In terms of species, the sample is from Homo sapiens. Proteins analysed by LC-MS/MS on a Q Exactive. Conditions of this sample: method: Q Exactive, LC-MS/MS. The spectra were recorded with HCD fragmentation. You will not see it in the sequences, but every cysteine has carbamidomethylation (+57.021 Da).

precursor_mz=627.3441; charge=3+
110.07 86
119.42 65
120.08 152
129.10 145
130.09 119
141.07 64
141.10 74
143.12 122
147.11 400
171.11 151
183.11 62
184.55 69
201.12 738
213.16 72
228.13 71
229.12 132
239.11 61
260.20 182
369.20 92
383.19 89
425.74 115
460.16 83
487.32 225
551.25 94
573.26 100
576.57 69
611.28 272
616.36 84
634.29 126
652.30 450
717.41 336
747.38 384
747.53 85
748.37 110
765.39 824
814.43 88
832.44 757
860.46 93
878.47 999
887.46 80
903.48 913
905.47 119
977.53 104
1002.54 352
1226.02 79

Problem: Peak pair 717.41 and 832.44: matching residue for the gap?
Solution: Gap 115.03: aspartate (D), residue mass 115.03.

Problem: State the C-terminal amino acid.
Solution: Lysine, i.e. K.

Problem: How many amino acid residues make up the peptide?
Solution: It has 17 residues.

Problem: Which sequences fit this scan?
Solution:
* DLGQHTLIVADTENLLK | 0.99

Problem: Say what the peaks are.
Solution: y1 = 147.11, y2 = 260.20, y4 = 487.32, y5 = 616.36, y6 = 717.41, y7 = 832.44, y8 = 903.48, y9 = 1002.54, b2 = 229.12, b5 = 551.25, b6 = 652.30, b7 = 765.39, b7^2 = 383.19, b8 = 878.47, b9 = 977.53, y1-H2O = 129.10, y1-NH3 = 130.09, y7-H2O = 814.43, b6-H2O = 634.29, b7-H2O = 747.38, b7-NH3 = 748.37, b8-H2O = 860.46, a2 = 201.12, int(LG-CO) = 143.12, int(LG) = 171.11, int(IV) = 213.16, int(NL) = 228.13, int(HT) = 239.11, int(DTEN) = 460.16, immonium H = 110.07

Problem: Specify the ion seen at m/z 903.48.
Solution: That's y8 at m/z 903.48, in other words the last 8 residues (ADTENLLK), charge 1+.

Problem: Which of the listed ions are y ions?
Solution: y1, y2, y4, y5, y6, y7, y8 and y9.